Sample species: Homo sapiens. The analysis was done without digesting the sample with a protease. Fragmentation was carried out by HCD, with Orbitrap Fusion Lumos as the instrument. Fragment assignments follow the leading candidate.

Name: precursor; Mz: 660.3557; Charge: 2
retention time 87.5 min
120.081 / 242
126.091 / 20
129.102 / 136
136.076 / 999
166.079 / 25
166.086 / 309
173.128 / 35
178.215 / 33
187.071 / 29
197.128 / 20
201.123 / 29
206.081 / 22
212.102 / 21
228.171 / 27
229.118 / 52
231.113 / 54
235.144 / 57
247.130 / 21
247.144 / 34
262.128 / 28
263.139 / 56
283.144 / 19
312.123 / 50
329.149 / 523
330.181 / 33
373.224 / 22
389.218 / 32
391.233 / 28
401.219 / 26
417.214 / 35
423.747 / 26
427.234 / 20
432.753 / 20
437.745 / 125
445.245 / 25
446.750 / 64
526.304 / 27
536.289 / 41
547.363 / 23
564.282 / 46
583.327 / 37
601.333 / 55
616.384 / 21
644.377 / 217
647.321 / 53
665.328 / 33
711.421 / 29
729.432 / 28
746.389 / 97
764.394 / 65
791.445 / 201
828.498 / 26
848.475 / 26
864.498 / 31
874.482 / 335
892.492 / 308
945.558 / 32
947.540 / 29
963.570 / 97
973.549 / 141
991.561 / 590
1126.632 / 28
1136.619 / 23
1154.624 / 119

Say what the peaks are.
y1 +F (166.086) | y2 +Y (329.149) | b2 +KV (228.171) | b3 +Y (391.233) | b6 +GPV (644.377) | b7 +F (791.445) | b8 +T (892.492) | b8++ (446.750) | b9 +V (991.561) | b10 +Y (1154.624) | b3-H2O (373.224) | b8-H2O (874.482) | b8-H2O++ (437.745) | b9-H2O (973.549) | b10-H2O (1136.619) | a6 (616.384) | a8 (864.498) | a9 (963.570) | a10 (1126.632) | int. TV-CO (173.128) | int. PV (197.128) | int. TV (201.123) | int. VY-CO (235.144) | int. VF (247.144) | int. VY (263.139) | int. GPVF (401.219) | int. VYGP (417.214) | int. PVFT (445.245) | imm(F) (120.081) | imm(Y) (136.076)

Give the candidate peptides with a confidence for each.
KVYGPVFTVYF [confident]

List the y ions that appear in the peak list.
y1 and y2.